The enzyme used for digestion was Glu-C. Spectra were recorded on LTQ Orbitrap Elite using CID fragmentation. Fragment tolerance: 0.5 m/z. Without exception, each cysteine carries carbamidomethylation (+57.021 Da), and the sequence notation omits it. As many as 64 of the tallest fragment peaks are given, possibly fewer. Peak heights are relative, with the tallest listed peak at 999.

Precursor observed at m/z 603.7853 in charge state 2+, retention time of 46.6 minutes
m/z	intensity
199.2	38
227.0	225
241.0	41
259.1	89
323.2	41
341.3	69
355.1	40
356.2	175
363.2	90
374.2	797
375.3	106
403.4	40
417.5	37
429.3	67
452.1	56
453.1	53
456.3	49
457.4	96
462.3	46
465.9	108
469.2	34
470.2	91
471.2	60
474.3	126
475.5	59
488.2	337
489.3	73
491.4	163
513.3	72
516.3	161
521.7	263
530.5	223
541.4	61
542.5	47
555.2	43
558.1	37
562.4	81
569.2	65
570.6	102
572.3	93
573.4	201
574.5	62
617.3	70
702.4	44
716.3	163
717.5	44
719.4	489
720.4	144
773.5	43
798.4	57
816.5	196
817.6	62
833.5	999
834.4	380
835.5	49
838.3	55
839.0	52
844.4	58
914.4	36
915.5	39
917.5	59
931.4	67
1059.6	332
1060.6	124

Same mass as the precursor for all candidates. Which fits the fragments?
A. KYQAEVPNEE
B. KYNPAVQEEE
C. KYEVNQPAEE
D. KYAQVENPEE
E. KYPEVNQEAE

D = KYAQVENPEE. The b and y ions that match come to 9 for A, 5 for B, 5 for C, 14 for D and 4 for E.

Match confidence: 0.99
Marked peaks:
374.2  y3
488.2  y4
617.3  y5
716.3  y6
844.4  y7
915.5  y8
363.2  b3
491.4  b4
719.4  b6
833.5  b7
465.9  b8(2+)
1059.6  b9
530.5  b9(2+)
259.1  y2-H2O
356.2  y3-H2O
470.2  y4-H2O
474.3  b4-NH3
572.3  b5-H2O
573.4  b5-NH3
702.4  b6-NH3
816.5  b7-NH3
375.3  y3 isotope
489.3  y4 isotope
574.5  b5-NH3 isotope
717.5  y6 isotope
720.4  b6 isotope
817.6  b7-NH3 isotope
834.4  b7 isotope
1060.6  b9 isotope